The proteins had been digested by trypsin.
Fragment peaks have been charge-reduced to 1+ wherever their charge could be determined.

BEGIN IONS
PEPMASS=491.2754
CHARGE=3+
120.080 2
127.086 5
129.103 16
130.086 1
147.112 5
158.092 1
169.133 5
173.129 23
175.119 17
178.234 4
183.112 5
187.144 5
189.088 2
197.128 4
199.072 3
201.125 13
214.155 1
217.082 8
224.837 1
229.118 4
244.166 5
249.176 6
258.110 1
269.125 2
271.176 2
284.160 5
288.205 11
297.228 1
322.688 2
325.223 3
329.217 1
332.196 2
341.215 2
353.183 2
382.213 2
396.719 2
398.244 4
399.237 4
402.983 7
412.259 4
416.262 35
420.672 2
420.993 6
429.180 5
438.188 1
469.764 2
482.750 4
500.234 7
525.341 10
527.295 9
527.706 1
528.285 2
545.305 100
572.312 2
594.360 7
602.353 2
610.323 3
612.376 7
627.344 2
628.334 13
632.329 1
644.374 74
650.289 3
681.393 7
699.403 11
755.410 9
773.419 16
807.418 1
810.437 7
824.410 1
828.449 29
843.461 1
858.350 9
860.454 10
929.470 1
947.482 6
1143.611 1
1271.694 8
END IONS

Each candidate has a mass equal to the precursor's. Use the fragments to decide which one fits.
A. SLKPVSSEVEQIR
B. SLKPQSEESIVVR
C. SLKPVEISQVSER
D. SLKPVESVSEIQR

SLKPVSSEVEQIR, choice A.

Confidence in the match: 99%
Fragment matches:
m/z 175.119: y1
m/z 288.205: y2
m/z 416.262: y3
m/z 545.305: y4
m/z 644.374: y5
m/z 322.688: y5^2
m/z 773.419: y6
m/z 860.454: y7
m/z 947.482: y8
m/z 1143.611: y10
m/z 572.312: y10^2
m/z 1271.694: y11
m/z 201.125: b2
m/z 329.217: b3
m/z 525.341: b5
m/z 612.376: b6
m/z 699.403: b7
m/z 828.449: b8
m/z 158.092: y1-NH3
m/z 271.176: y2-NH3
m/z 399.237: y3-NH3
m/z 527.295: y4-H2O
m/z 528.285: y4-NH3
m/z 627.344: y5-NH3
m/z 755.410: y6-H2O
m/z 929.470: y8-H2O
m/z 183.112: b2-H2O
m/z 594.360: b6-H2O
m/z 681.393: b7-H2O
m/z 810.437: b8-H2O
m/z 173.129: a2
m/z 169.133: internal PV-CO
m/z 189.088: internal SE-CO
m/z 197.128: internal PV
m/z 199.072: internal SE-H2O
m/z 217.082: internal SE
m/z 229.118: internal EV
m/z 258.110: internal EQ
m/z 284.160: internal PVS
m/z 325.223: internal KPV
m/z 412.259: internal KPVS
m/z 500.234: internal PVSSE